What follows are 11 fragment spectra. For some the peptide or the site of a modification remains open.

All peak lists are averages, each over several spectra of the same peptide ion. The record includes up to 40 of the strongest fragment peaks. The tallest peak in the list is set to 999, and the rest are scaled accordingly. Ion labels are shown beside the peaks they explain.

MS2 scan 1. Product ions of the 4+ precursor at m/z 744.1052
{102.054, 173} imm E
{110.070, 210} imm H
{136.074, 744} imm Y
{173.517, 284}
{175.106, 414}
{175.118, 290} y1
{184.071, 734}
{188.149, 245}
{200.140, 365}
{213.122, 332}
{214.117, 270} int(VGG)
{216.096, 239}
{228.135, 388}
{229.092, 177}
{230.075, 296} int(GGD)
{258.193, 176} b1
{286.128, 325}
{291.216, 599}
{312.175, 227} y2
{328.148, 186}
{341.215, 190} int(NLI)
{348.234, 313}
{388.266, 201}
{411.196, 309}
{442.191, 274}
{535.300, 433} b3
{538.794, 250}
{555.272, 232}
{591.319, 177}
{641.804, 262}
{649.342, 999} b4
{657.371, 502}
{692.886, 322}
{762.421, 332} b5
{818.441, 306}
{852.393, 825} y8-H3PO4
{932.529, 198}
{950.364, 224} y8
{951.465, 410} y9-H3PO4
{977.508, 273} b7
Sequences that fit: {"[+144.1021]-LYNNLTNVNLINS[+79.9663]NIVGGDS[+79.9663]IEHR": "90%"}
Modifications: an iTRAQ 4-plex tag on the N-terminus, phosphorylation on S13 and phosphorylation on S20; Calculated mass: 2972.3916 Da; Order not fixed by the main ion series: Y2-N3, T6-N7, V8-V16, G17-E22

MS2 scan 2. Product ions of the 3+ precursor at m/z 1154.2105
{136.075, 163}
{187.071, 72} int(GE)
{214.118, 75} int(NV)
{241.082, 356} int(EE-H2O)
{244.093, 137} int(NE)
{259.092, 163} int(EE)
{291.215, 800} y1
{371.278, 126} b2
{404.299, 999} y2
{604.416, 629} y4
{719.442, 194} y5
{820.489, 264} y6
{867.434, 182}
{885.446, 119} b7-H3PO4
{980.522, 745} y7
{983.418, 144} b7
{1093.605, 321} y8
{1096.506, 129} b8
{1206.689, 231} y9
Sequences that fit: {"[+144.1021]-IISS[+79.9663]DNELGEENEEEENVIIC[+57.0215]TDSILK[+144.1021]": "50%", "[+144.1021]-IIS[+79.9663]SDNELGEENEEEENVIIC[+57.0215]TDSILK[+144.1021]": "35%"}
Too few site-determining ions to place the modification firmly.

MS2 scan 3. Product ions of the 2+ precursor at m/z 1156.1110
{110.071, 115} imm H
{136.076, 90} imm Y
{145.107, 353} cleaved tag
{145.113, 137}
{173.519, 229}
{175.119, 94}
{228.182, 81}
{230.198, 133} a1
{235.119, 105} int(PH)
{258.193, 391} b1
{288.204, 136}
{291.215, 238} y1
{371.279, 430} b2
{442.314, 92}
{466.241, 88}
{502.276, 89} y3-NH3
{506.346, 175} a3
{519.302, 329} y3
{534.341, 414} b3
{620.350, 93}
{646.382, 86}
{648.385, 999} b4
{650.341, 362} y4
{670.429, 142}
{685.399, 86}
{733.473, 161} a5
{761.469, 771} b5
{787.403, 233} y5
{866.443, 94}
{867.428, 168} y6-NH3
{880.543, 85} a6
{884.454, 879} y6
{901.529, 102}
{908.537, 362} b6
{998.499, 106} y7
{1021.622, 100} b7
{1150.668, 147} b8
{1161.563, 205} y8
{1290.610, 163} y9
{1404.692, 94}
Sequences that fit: {"[+144.1021]-ILYNLFLEYNPHMNNK[+144.1021]": "99%"}
Modifications: an iTRAQ 4-plex tag on the N-terminus and an iTRAQ 4-plex tag on K16; Calculated mass: 2310.2074 Da; Order not fixed by the main ion series: none

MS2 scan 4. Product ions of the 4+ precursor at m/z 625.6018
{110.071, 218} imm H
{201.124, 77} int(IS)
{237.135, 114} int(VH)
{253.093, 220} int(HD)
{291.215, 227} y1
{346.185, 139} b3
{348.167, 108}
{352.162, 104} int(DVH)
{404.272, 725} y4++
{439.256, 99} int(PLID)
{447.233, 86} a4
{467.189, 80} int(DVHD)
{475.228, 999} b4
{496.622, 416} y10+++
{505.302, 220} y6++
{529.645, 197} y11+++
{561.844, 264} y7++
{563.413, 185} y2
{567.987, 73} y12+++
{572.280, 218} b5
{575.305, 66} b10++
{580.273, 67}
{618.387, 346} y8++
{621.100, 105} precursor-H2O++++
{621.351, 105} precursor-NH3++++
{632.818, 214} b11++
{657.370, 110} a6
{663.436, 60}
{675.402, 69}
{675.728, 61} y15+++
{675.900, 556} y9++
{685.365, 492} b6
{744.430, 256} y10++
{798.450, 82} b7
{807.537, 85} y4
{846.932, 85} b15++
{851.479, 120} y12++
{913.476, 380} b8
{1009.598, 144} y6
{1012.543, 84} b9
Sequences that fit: {"[+144.1021]-GSGEPLIDVHDLISDMIK[+144.1021]K[+144.1021]": "99%"}
Modifications: an iTRAQ 4-plex tag on the N-terminus, an iTRAQ 4-plex tag on K18 and an iTRAQ 4-plex tag on K19; Calculated mass: 2498.3780 Da; Order not fixed by the main ion series: G1-G3, S14-D15, M16-I17

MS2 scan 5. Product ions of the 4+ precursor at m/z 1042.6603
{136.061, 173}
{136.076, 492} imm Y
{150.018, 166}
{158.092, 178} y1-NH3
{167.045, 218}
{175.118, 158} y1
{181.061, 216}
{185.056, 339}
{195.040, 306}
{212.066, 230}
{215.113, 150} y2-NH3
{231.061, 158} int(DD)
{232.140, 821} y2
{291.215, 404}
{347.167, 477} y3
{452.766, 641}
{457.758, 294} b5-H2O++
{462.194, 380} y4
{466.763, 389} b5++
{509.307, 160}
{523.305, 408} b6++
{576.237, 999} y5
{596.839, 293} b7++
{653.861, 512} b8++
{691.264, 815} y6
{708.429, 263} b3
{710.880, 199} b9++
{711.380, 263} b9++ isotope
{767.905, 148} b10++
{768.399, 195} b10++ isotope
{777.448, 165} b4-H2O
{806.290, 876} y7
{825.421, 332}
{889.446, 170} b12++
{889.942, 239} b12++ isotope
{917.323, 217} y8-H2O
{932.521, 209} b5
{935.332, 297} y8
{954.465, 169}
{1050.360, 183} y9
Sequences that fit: {"[+144.1021]-K[+144.1021]YQSHLFNNNNEEDDYDDEDDNDDEDDNDDGR": "99%"}
Modifications: an iTRAQ 4-plex tag on the N-terminus and an iTRAQ 4-plex tag on K1; Calculated mass: 4166.6121 Da; Order not fixed by the main ion series: K1-Q3, S4-H5, N11-E12, E13-D23

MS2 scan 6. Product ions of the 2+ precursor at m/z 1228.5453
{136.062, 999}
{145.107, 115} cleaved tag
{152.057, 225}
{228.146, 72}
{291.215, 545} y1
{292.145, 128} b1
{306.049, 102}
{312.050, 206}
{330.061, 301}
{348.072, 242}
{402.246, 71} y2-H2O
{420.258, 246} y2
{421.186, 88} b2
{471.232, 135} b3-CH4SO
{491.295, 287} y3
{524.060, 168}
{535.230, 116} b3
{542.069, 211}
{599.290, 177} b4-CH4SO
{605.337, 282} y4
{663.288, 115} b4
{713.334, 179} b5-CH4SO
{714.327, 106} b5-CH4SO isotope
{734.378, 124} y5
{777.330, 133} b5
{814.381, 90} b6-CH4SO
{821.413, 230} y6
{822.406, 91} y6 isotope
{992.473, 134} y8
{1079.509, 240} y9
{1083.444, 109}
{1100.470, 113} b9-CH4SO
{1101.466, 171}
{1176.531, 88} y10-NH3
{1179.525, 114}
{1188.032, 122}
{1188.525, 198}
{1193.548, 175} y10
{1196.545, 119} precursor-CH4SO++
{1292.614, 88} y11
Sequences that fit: {"[+144.1021]-M[+15.9949]ENQNTGNDVNSGNSENAEK[+144.1021]": "99%"}
Modifications: an iTRAQ 4-plex tag on the N-terminus, oxidation on M1 and an iTRAQ 4-plex tag on K20; Calculated mass: 2455.0761 Da; Order not fixed by the main ion series: T6-D9, G13-N14

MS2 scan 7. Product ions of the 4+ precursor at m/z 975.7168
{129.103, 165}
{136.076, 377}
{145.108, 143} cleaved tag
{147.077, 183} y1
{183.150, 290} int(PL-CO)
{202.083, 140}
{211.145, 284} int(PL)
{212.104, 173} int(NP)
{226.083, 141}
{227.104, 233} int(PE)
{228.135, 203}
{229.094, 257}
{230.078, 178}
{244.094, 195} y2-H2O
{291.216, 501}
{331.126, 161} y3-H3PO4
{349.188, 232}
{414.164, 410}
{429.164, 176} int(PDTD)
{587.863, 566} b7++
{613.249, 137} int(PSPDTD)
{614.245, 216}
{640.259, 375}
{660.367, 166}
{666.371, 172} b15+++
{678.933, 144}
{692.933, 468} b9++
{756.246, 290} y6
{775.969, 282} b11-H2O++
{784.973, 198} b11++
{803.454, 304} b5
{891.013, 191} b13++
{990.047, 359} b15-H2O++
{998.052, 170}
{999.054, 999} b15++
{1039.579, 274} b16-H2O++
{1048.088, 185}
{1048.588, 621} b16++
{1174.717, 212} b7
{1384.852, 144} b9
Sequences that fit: {"[+144.1021]-K[+144.1021]SPSDVK[+144.1021]PLPSPDTDVPLS[+79.9663]SVEIENPETS[+79.9663]DQ": "30%", "[+144.1021]-K[+144.1021]SPSDVK[+144.1021]PLPSPDTDVPLSS[+79.9663]VEIENPETS[+79.9663]DQ": "30%", "[+144.1021]-K[+144.1021]SPSDVK[+144.1021]PLPS[+79.9663]PDTDVPLSSVEIENPETS[+79.9663]DQ": "10%"}
Too few site-determining ions to place the modification firmly.

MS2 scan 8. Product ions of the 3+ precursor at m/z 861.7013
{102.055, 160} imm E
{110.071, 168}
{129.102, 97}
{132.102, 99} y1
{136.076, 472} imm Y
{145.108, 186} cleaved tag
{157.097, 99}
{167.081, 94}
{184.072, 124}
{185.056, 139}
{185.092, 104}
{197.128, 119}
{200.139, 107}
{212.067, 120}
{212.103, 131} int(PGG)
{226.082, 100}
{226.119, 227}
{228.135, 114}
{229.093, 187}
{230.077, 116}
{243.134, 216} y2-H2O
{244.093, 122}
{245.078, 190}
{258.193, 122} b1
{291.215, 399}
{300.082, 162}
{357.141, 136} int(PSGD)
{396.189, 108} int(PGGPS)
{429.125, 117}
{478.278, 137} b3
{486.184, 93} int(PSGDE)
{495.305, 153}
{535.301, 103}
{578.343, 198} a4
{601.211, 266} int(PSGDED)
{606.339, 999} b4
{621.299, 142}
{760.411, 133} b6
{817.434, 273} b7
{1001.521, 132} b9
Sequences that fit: {"[+144.1021]-LYGQPGGPSPQPSGDEDVDS[+79.9663]DEL": "50%", "[+144.1021]-LYGQPGGPSPQPS[+79.9663]GDEDVDSDEL": "35%", "[+144.1021]-LYGQPGGPS[+79.9663]PQPSGDEDVDSDEL": "5%"}
Too few site-determining ions to place the modification firmly.

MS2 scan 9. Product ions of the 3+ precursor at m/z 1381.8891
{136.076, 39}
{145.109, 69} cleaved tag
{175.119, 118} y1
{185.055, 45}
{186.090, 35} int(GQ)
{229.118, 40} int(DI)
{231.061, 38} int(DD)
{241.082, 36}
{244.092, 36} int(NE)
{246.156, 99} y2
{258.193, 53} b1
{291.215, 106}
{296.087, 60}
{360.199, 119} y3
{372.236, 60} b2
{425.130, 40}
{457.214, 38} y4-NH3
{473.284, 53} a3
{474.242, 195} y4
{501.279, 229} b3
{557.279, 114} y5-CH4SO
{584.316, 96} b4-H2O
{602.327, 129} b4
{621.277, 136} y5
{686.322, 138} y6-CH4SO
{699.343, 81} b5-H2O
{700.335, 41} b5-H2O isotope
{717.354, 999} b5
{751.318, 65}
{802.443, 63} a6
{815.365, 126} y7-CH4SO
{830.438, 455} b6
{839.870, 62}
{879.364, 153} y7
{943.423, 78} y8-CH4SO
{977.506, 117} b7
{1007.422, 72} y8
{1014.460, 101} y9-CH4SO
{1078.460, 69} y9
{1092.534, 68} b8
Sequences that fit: {"[+144.1021]-INETDIFDDDGQNGVEFLDDES[+79.9663]DEEAQEEM[+15.9949]NNAR": "90%"}
Modifications: an iTRAQ 4-plex tag on the N-terminus, phosphorylation on S22 and oxidation on M30; Calculated mass: 4142.6454 Da; Order not fixed by the main ion series: D9-E25

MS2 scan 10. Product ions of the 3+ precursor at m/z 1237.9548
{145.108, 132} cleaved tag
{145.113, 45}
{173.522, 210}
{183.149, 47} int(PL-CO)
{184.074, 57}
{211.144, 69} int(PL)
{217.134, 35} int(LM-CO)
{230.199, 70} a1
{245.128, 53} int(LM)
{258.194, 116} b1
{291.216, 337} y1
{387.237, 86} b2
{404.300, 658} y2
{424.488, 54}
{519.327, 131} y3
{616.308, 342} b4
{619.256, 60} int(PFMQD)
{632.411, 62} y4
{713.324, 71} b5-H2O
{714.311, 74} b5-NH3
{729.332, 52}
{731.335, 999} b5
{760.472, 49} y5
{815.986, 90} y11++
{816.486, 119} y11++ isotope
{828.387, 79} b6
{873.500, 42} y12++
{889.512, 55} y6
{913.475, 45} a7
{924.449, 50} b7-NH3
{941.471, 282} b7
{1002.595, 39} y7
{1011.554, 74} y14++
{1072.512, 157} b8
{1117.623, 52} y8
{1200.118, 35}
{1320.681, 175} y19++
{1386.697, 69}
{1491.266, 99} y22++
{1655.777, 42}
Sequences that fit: {"[+144.1021]-IENDDPLMPFMQDFEDIQK[+144.1021]DIEQLDIK[+144.1021]": "99%"}
Modifications: an iTRAQ 4-plex tag on the N-terminus, an iTRAQ 4-plex tag on K19 and an iTRAQ 4-plex tag on K27; Calculated mass: 3710.8425 Da; Order not fixed by the main ion series: N3-D4, P9-D13, F14-E15, I17-K19

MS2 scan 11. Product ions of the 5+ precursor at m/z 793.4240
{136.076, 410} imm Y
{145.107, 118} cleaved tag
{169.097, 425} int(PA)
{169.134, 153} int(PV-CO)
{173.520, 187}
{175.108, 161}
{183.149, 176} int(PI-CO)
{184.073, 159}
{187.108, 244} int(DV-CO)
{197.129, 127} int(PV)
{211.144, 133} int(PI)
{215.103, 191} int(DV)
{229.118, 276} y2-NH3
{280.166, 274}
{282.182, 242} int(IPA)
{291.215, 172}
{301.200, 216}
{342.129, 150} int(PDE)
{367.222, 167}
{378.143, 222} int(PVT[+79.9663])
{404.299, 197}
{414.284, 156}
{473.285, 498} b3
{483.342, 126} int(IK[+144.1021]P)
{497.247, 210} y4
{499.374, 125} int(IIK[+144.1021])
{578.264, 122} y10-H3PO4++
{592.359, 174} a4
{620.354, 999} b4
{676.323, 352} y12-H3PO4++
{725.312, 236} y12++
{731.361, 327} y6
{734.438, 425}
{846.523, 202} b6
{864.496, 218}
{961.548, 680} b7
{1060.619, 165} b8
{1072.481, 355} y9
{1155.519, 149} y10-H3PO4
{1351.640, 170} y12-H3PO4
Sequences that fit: {"[+144.1021]-ISQFLIDVVDSYIIK[+144.1021]PIPALPVT[+79.9663]PDEPHHNNI": "90%"}
Modifications: an iTRAQ 4-plex tag on the N-terminus, an iTRAQ 4-plex tag on K15 and phosphorylation on T23; Calculated mass: 3962.0838 Da; Order not fixed by the main ion series: I1-Q3, V9-L20, P21-T23, P24-E26, P27-H28, H29-I32

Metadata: Sample from Plasmodium falciparum. Fragmentation mode: HCD.